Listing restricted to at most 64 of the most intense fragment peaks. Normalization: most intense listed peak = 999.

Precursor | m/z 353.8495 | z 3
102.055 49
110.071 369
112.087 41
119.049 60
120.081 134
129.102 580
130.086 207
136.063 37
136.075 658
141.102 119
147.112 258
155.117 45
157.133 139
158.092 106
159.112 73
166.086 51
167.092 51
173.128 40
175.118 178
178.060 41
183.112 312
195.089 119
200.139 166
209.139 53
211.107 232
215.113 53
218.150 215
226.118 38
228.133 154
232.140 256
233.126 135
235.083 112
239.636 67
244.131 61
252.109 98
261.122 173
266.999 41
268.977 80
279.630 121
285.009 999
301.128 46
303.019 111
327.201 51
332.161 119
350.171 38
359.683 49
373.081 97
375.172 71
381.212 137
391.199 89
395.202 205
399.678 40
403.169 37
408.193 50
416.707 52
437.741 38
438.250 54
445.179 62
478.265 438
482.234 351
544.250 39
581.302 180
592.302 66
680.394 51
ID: NLNHVSYGR
Estimated confidence: 0.99
Mods: none | Precursor mass error: +0.9 ppm | Explained intensity: 35% | Backbone bonds with an ion: 7 of 8 | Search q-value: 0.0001 | Species: Mus musculus | Precursor neutral mass: 1058.527 Da
Assignments: y1 at 175.118; y2 at 232.140; y3 at 395.202; y4 at 482.234; y5 at 581.302; y6 2+ at 359.683; y7 2+ at 416.707; b2 at 228.133; y1-NH3 at 158.092; y2-NH3 at 215.113; y7-NH3 2+ at 408.193; b2-NH3 at 211.107; a2 at 200.139; internal-VSY-H2O at 332.161; internal-VSY at 350.171; Imm-H at 110.071; Imm-R-NH3 at 112.087; Imm-Y at 136.075

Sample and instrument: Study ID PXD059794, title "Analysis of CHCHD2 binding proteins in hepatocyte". The sample comes from Mus musculus. The study seeks proteins that bind CHCHD2 in liver cells. Human CHCHD2 was overexpressed in primary mouse hepatocytes by adenovirus, and lysates were immunoprecipitated with an anti-CHCHD2 antibody or with rabbit IgG as a control. Bound proteins were identified by proteomics. Sample conditions: material: primary hepatocytes; genotype: overexpression of human CHCHD2 (adenovirus); extract: co-immunoprecipitation eluate. The protein sample was treated with trypsin for digestion. Mass spectrometer: Q Exactive HF.